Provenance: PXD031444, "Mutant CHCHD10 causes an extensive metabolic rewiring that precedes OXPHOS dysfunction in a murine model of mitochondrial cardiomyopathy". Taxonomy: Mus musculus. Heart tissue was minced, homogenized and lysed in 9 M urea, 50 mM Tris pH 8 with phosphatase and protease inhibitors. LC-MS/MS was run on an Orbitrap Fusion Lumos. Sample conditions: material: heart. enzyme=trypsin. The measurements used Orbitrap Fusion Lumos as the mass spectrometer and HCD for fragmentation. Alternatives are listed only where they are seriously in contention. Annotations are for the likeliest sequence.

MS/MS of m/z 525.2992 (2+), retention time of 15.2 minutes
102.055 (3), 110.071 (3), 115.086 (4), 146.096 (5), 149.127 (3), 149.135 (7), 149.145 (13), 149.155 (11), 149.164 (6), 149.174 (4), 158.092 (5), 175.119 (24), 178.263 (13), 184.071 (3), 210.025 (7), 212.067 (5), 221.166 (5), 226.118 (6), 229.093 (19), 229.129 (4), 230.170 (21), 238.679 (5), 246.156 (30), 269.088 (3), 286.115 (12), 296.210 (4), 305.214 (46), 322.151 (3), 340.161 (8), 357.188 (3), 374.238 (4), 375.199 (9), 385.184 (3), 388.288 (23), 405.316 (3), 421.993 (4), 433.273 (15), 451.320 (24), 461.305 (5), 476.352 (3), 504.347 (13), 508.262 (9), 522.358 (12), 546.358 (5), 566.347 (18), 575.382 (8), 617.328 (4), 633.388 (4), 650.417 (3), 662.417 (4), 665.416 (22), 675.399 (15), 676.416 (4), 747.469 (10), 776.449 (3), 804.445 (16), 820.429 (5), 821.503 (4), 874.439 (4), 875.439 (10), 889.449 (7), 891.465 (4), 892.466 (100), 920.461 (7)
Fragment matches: y1 +K(+304.21) at 451.32 | y2 +D at 566.35 | y3 +V at 665.42 | y5 +GV at 821.50 | b2 +NN at 229.09 | b3 +G at 286.12 | b4 +V at 385.18 | b2-NH3 at 212.07 | b3-NH3 at 269.09 | a4 at 357.19 | tag ion at 305.21
Candidate: NNGVVDK(+304.21), probability 0.98
Calculated monoisotopic mass: 1048.5838 Da
Error: +0.1 ppm
Protein: Bifunctional purine biosynthesis protein ATIC (Atic, Q9CWJ9)
Residues: 391-397
Measured neutral mass: 1048.584 Da